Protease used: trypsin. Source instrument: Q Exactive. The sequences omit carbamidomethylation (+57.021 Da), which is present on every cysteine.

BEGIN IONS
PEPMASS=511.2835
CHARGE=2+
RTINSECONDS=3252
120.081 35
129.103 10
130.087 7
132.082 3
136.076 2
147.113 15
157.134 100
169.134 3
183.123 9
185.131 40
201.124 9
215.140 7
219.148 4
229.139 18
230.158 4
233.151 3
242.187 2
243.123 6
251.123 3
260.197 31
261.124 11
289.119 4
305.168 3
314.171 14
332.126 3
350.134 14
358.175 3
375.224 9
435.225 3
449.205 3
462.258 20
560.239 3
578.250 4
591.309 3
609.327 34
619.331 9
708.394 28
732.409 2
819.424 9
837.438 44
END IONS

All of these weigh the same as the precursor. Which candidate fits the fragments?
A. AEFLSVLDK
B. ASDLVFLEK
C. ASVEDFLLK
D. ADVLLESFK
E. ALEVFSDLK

Answer: E
b and y ions matched to peaks: 2 for A, 1 for B, 2 for C, 1 for D and 10 for E.

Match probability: 99%
Assignments:
157.13: a(2)
837.44: y(7)
185.13: b(2)
120.08: imm(F)
609.33: y(5)
260.20: y(2)
708.39: y(6)
462.26: y(4)
147.11: y(1)
350.13: int. FSD
314.17: b(3)
129.10: y(1)-H2O
819.42: y(7)-H2O
375.22: y(3)
130.09: y(1)-NH3
332.13: int. FSD-H2O
449.21: int. VFSD
591.31: y(5)-H2O
305.17: y(5)++
242.19: y(2)-H2O